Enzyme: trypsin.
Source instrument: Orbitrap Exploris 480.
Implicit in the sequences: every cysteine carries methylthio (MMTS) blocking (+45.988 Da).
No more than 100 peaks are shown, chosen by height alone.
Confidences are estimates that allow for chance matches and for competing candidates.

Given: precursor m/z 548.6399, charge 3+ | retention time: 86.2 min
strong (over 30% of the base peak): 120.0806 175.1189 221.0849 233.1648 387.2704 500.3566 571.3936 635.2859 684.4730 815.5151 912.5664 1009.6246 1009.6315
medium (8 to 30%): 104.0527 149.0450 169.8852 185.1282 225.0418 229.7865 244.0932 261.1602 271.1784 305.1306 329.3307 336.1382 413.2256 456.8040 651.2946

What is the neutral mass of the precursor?
The value is 1642.898 Da, the product of (m/z − 1.00728) and 3.

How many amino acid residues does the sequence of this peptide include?
15 residues long.

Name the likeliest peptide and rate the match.
FLGDAMPPMLALVLR
Probability: 99%

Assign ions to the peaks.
[(104.0527, "immonium M"), (120.0806, "immonium F"), (175.1189, "y1"), (185.1282, "internal LA"), (233.1648, "a2"), (244.0932, "internal GDA"), (261.1602, "b2"), (271.1784, "y2-17"), (387.2704, "y3"), (500.3566, "y4"), (571.3936, "y5"), (635.2859, "b6"), (684.4730, "y6"), (815.5151, "y7"), (912.5664, "y8"), (1009.6246, "y9")]

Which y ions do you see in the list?
y1, y3, y4, y5, y6, y7, y8 and y9.

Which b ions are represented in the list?
b2 and b6.